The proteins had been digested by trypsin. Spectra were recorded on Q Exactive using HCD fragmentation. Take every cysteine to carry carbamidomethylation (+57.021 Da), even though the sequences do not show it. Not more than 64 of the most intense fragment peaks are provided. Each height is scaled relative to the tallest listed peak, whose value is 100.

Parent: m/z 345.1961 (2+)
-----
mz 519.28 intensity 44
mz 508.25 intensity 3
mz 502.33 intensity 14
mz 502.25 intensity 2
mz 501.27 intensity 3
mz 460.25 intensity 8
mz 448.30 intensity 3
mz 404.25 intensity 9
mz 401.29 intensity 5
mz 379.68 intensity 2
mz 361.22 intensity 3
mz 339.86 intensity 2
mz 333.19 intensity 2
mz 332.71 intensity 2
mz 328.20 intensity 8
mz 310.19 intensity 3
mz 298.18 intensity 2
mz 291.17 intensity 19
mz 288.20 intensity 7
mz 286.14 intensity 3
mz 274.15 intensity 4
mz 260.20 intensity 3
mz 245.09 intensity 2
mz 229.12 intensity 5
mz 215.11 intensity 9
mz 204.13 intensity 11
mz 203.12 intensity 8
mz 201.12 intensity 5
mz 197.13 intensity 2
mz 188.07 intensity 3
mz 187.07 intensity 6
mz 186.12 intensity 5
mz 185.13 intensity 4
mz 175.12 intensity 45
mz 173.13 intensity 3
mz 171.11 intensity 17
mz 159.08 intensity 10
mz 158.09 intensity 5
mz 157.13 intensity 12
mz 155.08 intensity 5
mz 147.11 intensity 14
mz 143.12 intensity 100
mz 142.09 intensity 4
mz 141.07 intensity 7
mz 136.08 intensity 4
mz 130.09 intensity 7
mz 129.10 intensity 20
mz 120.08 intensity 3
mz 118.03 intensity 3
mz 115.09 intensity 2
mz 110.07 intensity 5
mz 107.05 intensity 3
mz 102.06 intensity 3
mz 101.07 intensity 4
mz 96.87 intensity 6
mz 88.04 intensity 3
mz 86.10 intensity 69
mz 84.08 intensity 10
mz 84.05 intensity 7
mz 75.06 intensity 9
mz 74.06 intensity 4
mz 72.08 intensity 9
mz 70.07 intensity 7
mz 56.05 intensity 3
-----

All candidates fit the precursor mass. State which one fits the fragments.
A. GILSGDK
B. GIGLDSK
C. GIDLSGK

The answer is C.

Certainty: 99%
What each peak is:
84.08 → immonium K-NH3
86.10 → immonium L/I
88.04 → immonium D
129.10 → y1-H2O
130.09 → y1-NH3
143.12 → a2
147.11 → y1
171.11 → b2
173.13 → internal LS-CO
186.12 → y2-H2O
201.12 → internal LS
204.13 → y2
229.12 → internal ID
286.14 → b3
291.17 → y3
404.25 → y4
501.27 → y5-H2O
502.25 → y5-NH3
519.28 → y5